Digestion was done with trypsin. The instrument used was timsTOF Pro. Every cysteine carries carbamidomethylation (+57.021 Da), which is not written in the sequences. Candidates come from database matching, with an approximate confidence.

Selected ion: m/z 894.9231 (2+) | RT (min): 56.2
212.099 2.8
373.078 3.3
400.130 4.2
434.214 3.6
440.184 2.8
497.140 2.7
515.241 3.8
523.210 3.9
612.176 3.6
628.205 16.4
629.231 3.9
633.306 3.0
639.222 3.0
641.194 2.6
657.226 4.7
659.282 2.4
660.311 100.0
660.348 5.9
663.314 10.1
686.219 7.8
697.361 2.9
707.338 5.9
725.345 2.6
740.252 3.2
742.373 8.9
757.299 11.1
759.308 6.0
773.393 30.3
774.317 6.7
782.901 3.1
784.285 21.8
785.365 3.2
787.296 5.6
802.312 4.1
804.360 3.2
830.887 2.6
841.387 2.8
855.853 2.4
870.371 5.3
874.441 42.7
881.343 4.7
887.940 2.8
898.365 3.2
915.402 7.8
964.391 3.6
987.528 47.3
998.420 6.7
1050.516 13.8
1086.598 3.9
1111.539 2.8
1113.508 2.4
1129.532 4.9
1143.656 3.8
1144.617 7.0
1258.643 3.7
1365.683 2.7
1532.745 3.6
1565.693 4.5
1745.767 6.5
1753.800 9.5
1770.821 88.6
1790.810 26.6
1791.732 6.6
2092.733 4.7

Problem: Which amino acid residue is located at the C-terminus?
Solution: R, arginine.

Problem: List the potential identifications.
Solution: QQCNDGVITLPECVR (99%)

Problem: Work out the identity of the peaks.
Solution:
- 434.214: y3
- 660.311: y5
- 773.393: y6
- 874.441: y7
- 987.528: y8
- 1086.598: y9
- 1258.643: y11
- 830.887: y14^2+
- 802.312: b7
- 915.402: b8
- 1129.532: b10
- 400.130: b3-NH3
- 628.205: b5-H2O
- 686.219: b6-NH3
- 898.365: b8-NH3
- 998.420: b9-H2O
- 774.317: a7

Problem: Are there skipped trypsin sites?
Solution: No missed sites.

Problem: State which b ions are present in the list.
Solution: b7, b8 and b10.